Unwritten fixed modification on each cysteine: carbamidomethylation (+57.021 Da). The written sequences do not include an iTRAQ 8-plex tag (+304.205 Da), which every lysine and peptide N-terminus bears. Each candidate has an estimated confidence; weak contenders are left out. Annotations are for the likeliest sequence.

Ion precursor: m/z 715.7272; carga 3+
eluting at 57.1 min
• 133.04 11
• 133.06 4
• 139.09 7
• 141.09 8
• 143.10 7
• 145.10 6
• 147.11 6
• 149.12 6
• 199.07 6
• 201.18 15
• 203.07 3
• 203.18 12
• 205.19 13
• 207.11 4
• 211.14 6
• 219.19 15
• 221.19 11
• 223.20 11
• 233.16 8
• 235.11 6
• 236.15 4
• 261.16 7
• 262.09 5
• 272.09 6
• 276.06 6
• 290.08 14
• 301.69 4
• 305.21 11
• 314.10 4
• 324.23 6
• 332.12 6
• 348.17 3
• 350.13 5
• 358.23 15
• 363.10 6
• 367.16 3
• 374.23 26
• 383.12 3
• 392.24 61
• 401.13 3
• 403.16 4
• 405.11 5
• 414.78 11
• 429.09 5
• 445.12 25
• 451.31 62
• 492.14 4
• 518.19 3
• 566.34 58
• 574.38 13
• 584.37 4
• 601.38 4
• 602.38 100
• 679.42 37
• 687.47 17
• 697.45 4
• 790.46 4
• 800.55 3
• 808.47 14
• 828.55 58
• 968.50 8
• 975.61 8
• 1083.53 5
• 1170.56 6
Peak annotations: 451.31 (y1), 566.34 (y2), 679.42 (y3), 808.47 (y4), 968.50 (y5), 1083.53 (y6), 1170.56 (y7), 392.24 (b1), 602.38 (b3), 828.55 (b5), 975.61 (b6), 790.46 (y4-H2O), 584.37 (b3-H2O), 697.45 (b4-H2O), 574.38 (a3), 800.55 (a5), 203.07 (internal SD), 207.11 (internal FS-CO), 211.14 (internal PL), 233.16 (internal IF-CO), 235.11 (internal FS), 261.16 (internal IF), 262.09 (internal CE-CO), 276.06 (internal DC), 290.08 (internal CE), 324.23 (internal PLI), 332.12 (internal FSD-H2O), 350.13 (internal FSD), 363.10 (internal SDC), 403.16 (internal CEL), 405.11 (internal DCE), 492.14 (internal SDCE), 518.19 (internal DCEL), 133.04 (immonium C(cam)), 305.21 (cleaved tag)
ID: SPLIIFSDCELDK (prob. 99%)
Formula: C82[13C]14H157N21[15N]2O29S
Source protein: 10-formyltetrahydrofolate dehydrogenase (Aldh1l2, A0A8I5ZRH3)

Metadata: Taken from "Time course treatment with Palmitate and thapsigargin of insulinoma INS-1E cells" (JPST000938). Organism: Rattus rattus. The sample: material: INS-1E insulinoma cells; strain: INS-1E. Cleavage enzyme: trypsin. Fragmentation was carried out by HCD, with LTQ Orbitrap Velos as the instrument.